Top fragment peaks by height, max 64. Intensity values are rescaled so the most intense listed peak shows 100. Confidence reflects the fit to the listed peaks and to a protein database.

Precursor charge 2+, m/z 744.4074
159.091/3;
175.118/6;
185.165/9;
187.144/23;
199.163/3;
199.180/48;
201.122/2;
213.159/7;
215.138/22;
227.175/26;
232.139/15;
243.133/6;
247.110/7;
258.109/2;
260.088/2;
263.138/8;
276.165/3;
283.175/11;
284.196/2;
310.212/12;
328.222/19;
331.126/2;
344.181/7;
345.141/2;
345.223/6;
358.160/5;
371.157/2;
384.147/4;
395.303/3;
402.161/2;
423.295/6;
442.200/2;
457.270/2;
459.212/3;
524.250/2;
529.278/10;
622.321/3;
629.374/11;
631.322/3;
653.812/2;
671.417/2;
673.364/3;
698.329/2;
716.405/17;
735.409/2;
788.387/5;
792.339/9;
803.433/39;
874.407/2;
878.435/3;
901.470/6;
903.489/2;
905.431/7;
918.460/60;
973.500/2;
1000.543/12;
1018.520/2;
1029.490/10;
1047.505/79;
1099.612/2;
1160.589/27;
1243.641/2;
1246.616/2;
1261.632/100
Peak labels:
* 175.118 = y1 +R
* 232.139 = y2 +G
* 345.223 = y3 +L
* 629.374 = y6 +GNL
* 716.405 = y7 +S
* 803.433 = y8 +S
* 918.460 = y9 +D
* 1047.505 = y10 +E
* 524.250 = y10^2
* 1160.589 = y11 +L
* 1261.632 = y12 +T
* 631.322 = y12^2
* 227.175 = b2 +II
* 328.222 = b3 +T
* 1029.490 = y10-18
* 622.321 = y12-18^2
* 310.212 = b3-18
* 423.295 = b4-18
* 199.180 = a2
* 187.144 = int IT-28
* 215.138 = int IT
* 243.133 = int LE
* 284.196 = int LLG
* 344.181 = int TLE
* 358.160 = int LED
Potential peptides:
1) IITLEDSSGNLLGR (99%)
PTMs: none | Molecular formula: C63H110N18O23 | Intensity explained: 78% | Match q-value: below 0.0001 | Protein: Cellular tumor antigen p53 (TP53, P04637) | Protein positions: 254-267 | Organism: Homo sapiens | Measured neutral mass: 1486.800 Da | Cleavage: one end was not made by the enzyme | Residues whose order the peaks leave open: G9-L11

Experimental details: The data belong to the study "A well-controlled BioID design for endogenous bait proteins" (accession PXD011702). Sample source (organism): Homo sapiens. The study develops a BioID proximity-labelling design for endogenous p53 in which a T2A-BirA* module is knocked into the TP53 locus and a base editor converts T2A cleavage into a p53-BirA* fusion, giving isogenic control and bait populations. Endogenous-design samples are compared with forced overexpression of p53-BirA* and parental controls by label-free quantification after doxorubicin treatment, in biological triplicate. Conditions of this sample: strain: HCT116; material: cells; treatment: doxorubicin and biotin; dose: doxorubicin 1 µM; biotin 50 µM; time: 24 h; medium: McCoy's 5A with dialyzed FBS; extract: streptavidin enrichment of biotinylated proteins. For digestion, trypsin was used. Data acquired on Q Exactive. Fragment peaks have been charge-reduced to 1+ wherever their charge could be determined.